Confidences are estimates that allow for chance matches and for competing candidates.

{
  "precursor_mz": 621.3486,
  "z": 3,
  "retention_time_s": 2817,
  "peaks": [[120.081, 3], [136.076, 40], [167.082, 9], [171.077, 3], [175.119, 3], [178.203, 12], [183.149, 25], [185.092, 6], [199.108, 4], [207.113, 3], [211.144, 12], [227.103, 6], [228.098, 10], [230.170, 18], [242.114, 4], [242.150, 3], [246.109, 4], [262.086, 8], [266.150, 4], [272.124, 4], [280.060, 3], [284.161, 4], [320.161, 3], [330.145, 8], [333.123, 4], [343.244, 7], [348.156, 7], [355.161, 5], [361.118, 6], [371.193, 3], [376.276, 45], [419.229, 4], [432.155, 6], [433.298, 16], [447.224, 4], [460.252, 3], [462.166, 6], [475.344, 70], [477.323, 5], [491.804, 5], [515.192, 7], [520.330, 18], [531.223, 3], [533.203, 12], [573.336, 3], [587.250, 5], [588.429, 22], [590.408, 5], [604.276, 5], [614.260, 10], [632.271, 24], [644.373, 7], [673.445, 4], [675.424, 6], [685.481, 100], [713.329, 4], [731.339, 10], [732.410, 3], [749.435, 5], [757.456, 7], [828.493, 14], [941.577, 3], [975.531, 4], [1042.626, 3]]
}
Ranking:
1) TC(+57.02)AEAVVPSYVPIVK(+229.16): 99%
Formula: C82[13C]4H141N18[15N]O24S | Share of listed intensity explained: 72% | Protein's organism: Mus musculus | Measured neutral mass: 1861.024 Da
Explained peaks: 136.076 imm(Y) | 167.082 internal PS-H2O | 183.149 internal PI-CO | 185.092 internal PS | 211.144 internal PI | 230.170 intact tag | 262.086 b2 | 266.150 internal VPS-H2O | 272.124 internal AEA | 284.161 internal VPS | 330.145 internal PSY-H2O | 333.123 b3 | 343.244 y4^2 | 348.156 internal PSY | 361.118 internal C(+57.02)AE | 371.193 internal AEAV | 376.276 y1 | 432.155 internal C(+57.02)AEA | 447.224 internal VPSY | 462.166 b4 | 475.344 y2 | 515.192 b5-H2O | 533.203 b5 | 588.429 y3 | 604.276 a6 | 614.260 b6-H2O | 632.271 b6 | 685.481 y4 | 713.329 b7-H2O | 731.339 b7

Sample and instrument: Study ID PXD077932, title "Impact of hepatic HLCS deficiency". Derived from Mus musculus. Sample details: run type: fraction series; material: liver; genotype: Hlcs floxed; time: 24 h fasted; tmt mix: eGFP-injected control and iCre-injected Hlcs liver knockout; fraction: 1. Digestion of the proteins employed trypsin. Setup: Orbitrap Fusion Lumos, HCD.